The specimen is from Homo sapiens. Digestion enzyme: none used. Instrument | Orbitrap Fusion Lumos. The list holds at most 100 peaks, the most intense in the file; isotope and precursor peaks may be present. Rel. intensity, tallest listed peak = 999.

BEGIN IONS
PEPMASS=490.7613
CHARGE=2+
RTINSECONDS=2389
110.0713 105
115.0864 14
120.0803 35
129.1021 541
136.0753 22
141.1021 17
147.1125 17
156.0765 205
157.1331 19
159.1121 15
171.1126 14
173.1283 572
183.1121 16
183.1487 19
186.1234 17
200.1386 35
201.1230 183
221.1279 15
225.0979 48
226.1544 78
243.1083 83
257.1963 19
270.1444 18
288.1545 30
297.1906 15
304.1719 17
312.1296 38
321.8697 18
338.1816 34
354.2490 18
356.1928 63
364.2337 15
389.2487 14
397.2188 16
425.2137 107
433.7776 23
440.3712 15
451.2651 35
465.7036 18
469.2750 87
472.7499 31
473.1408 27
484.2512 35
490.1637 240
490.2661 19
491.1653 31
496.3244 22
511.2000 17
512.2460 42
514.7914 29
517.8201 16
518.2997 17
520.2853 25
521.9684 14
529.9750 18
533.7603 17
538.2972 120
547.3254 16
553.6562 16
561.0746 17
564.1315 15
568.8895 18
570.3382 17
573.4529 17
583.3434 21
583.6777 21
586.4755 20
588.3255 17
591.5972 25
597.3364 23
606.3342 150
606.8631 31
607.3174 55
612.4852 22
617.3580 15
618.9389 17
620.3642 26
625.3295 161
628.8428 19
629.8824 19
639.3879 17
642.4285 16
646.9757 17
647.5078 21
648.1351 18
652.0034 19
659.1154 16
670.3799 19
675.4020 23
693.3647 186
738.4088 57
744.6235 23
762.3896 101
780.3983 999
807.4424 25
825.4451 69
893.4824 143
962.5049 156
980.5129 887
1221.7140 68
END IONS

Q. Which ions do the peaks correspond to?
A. [(156.0765, "y1 +H"), (243.1083, "y2 +S"), (356.1928, "y3 +L"), (469.2750, "y4 +L"), (606.3342, "y5 +H"), (693.3647, "y6 +S"), (780.3983, "y7 +S"), (893.4824, "y8 +L"), (201.1230, "b2 +SL"), (288.1545, "b3 +S"), (512.2460, "b5 +SH"), (625.3295, "b6 +L"), (738.4088, "b7 +L"), (825.4451, "b8 +S"), (225.0979, "y2-H2O"), (338.1816, "y3-H2O"), (451.2651, "y4-H2O"), (588.3255, "y5-H2O"), (762.3896, "y7-H2O"), (183.1121, "b2-H2O"), (270.1444, "b3-H2O"), (607.3174, "b6-H2O"), (173.1283, "a2"), (484.2512, "a5"), (597.3364, "a6"), (980.5129, "precursor"), (312.1296, "internal SSH"), (364.2337, "internal HLL"), (425.2137, "internal LSSH"), (110.0713, "Imm-H")]

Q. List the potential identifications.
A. SLSSHLLSH
Conf.: 0.99

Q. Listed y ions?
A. y1, y2, y3, y4, y5, y6, y7 and y8.